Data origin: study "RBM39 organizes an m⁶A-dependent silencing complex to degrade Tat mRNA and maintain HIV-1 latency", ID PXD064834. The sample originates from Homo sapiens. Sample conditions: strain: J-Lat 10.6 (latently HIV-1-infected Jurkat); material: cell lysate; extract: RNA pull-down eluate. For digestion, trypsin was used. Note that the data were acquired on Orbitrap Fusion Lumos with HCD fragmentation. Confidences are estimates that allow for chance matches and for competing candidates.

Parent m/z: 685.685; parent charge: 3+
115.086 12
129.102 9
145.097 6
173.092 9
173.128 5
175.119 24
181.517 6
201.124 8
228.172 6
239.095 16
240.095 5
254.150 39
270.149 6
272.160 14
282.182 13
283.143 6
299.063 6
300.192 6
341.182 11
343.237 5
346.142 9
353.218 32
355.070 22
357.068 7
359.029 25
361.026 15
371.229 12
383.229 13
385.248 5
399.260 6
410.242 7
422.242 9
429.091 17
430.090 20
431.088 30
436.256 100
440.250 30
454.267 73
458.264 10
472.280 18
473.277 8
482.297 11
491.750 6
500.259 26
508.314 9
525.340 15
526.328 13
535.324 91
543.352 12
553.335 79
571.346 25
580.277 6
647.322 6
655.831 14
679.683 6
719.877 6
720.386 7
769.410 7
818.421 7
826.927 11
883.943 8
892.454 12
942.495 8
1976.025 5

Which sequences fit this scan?
1. ATVMDVKPVDYREYGRR - high

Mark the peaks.
- 175.119: y1
- 500.259: y7^2+
- 655.831: y10^2+
- 719.877: y11^2+
- 769.410: y12^2+
- 826.927: y13^2+
- 892.454: y14^2+
- 173.092: b2
- 272.160: b3
- 491.750: y7-NH3^2+
- 647.322: y10-NH3^2+
- 818.421: y13-NH3^2+
- 883.943: y14-NH3^2+
- 254.150: b3-H2O
- 145.097: a2
- 679.683: parent-H2O^3+

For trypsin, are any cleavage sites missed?
2 skipped, after R12 and R16.

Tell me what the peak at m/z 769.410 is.
m/z 769.410 is due to y12^2+, that is, the last 12 residues (VKPVDYREYGRR), charge 2+.

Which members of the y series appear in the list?
y1, y7, y10, y11, y12, y13 and y14.